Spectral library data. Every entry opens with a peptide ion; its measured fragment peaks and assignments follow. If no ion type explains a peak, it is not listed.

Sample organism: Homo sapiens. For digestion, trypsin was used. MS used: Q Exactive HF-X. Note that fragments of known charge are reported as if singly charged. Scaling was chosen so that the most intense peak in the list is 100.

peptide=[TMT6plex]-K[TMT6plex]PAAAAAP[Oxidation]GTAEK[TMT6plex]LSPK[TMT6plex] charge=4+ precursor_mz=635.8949
169.097 3 int PA
171.077 3 int P[Oxidation]G
230.171 45 whole tag
240.135 5 int PAA
272.125 3 int P[Oxidation]GT
311.172 6 int PAAA
376.277 13 y1
382.209 4 int PAAAA
473.329 30 y2
559.435 25 a1
560.362 16 y3
587.430 35 b1
673.449 7 y4
727.524 7 a3
755.520 12 b3
798.562 12 a4
826.557 24 b4
829.462 4 int P[Oxidation]GTAEK[TMT6plex]
869.599 12 a5
897.594 44 b5
940.637 12 a6
968.631 61 b6
1011.674 6 a7
1030.705 10 y5
1039.669 44 b7
1159.748 5 y6
1230.787 6 y7
1310.790 3 b10
1331.837 3 y8
1388.854 8 y9
1501.903 59 y10
1510.878 2 b12
1572.941 13 y11
1643.984 6 y12
1715.014 6 y13
1786.051 4 y14
1868.128 5 b13
1954.142 10 y16
1981.218 4 b14
2068.249 5 b15
2540.568 100 parent
Probability: 90%

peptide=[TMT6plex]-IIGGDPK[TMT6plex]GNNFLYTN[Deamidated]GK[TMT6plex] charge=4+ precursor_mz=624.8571
120.081 60 immonium F
136.076 67 immonium Y
172.072 3 int GN
217.083 3 int TN[Deamidated]
230.078 3 int GGD
230.171 65 whole tag
237.124 6 int YT-CO
265.119 5 int YT
315.261 14 a1
343.255 31 b1
376.277 20 y1
433.299 81 y2
455.320 3 int PK[TMT6plex]
456.340 17 b2
513.362 8 b3
530.314 3 y3-H2O
548.326 65 y3
570.364 17 b7^2+
631.363 5 y4-H2O
649.374 49 y4
685.411 84 b5
740.428 18 int PK[TMT6plex]GNN
794.427 10 y5-H2O
812.438 18 y5
887.496 14 int PK[TMT6plex]GNNF
925.524 3 y6
1196.743 14 b8
1282.793 4 a9
1310.786 29 b9
1396.836 21 a10
1407.806 14 b10-NH3
1424.830 100 b10
1543.904 54 a11
1554.875 4 b11-NH3
1571.900 55 b11
1656.991 8 a12
1684.987 13 b12
Probability: 99%

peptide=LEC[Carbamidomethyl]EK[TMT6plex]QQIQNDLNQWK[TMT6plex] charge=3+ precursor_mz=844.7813
101.071 15 immonium Q
102.055 7 immonium E
133.043 15 immonium C(cam)
215.140 21 a2
230.078 5 int ND
230.171 100 whole tag
242.151 8 int QI
243.110 8 int QN
243.135 16 b2
257.127 7 int QQ
272.071 6 int EC[Carbamidomethyl]-H2O
290.081 9 int EC[Carbamidomethyl]
358.137 8 int QND
376.277 81 y1
403.165 6 b3
486.326 5 int K[TMT6plex]Q
487.308 7 int EK[TMT6plex]
562.357 62 y2
615.372 6 int EK[TMT6plex]Q
647.340 16 int C[Carbamidomethyl]EK[TMT6plex]
672.406 6 y3-H2O
673.388 16 y3-NH3
690.415 24 y3
775.399 13 int C[Carbamidomethyl]EK[TMT6plex]Q
787.433 10 y4-NH3
804.459 34 y4
861.473 6 a5
889.468 15 b5
917.544 14 y5
999.517 6 b6-H2O
1017.530 26 b6
1032.572 6 y6
1117.591 6 a7
1129.590 8 y7-NH3
1145.586 10 b7
1258.661 15 b8
Probability: 99%

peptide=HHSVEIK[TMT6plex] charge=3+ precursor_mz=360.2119
102.055 20 immonium E
110.072 36 immonium H
138.067 4 b2^2+
172.578 2 b3-H2O^2+
181.583 3 b3^2+
197.104 2 int HS-CO
225.099 5 int HS
230.171 54 whole tag
247.131 5 a2
275.126 45 b2
344.147 5 b3-H2O
362.158 12 b3
376.277 100 y1
433.232 2 a4
443.216 5 b4-H2O
461.227 3 b4
489.361 24 y2
590.271 3 b5
600.394 7 y3-H2O
618.405 5 y3
Probability: 95%